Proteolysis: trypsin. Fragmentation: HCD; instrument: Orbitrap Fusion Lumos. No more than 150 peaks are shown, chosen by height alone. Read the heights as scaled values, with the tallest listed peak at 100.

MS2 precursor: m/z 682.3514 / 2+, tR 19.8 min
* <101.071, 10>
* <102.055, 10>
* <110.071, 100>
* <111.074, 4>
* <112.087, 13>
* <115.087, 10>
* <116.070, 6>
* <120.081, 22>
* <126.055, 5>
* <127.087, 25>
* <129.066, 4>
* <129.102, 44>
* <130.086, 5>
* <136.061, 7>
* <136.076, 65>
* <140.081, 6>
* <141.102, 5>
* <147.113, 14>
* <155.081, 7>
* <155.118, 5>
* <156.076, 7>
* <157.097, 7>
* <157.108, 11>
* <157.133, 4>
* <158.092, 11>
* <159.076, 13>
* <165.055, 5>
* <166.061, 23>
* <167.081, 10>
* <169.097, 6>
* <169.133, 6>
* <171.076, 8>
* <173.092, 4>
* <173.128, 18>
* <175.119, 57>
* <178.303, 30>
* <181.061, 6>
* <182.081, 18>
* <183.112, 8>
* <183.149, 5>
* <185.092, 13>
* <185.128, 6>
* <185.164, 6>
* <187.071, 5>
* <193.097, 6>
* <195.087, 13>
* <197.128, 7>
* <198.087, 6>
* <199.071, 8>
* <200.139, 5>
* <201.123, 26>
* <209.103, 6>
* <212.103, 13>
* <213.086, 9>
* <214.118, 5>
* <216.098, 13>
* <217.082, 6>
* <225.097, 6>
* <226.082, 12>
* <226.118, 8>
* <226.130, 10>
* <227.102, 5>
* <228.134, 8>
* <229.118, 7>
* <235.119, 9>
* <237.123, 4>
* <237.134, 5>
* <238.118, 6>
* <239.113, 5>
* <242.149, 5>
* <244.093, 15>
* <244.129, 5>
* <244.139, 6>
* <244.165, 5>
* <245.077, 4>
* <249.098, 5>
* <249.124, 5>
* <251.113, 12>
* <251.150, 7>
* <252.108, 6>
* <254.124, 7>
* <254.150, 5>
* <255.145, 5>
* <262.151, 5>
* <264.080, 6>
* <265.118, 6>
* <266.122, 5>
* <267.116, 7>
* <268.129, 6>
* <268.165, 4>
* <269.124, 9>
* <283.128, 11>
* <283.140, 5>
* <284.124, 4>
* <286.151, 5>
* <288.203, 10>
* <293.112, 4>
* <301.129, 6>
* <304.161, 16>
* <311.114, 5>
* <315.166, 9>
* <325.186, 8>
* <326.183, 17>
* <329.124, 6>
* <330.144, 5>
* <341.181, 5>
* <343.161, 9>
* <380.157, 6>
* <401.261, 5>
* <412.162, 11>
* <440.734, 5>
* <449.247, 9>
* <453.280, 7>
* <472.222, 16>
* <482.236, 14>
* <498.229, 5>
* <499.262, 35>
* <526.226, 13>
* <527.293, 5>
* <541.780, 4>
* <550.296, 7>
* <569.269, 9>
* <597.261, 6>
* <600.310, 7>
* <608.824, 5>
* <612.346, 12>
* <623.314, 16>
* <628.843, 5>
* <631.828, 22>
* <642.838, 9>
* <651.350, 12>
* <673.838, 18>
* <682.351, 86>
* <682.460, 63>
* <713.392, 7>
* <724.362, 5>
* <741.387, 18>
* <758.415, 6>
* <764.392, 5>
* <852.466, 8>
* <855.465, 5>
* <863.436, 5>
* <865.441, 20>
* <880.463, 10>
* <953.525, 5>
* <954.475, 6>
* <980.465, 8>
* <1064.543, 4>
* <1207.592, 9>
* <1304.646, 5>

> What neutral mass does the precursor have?
Subtract 1.00728 from the m/z and multiply the result by 2: 1362.688 Da.

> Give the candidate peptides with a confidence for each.
RNLDIERPSYT [0.99]

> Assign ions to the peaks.
102.055	y1-18
112.087	immonium R-17
136.076	immonium Y
254.124	b2-17
265.118	y2-18
283.128	y2
343.161	NLD internal
440.734	b7-17^2
449.247	b7^2
482.236	b4-17
499.262	b4
612.346	b5
623.314	y5
673.838	p-17^2
682.351	p^2
713.392	a6
724.362	b6-17
741.387	b6
865.441	y7
880.463	b7-17
980.465	y8
1064.543	b9-17
1207.592	y10

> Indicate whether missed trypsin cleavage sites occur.
The chain stayed uncut after R1, which makes 1.

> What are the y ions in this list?
y2, y5, y7, y8 and y10.

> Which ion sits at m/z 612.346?
m/z 612.346 is labelled b5, which refers to the first 5 residues (RNLDI), charge 1+.

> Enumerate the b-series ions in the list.
b4, b5, b6 and b7.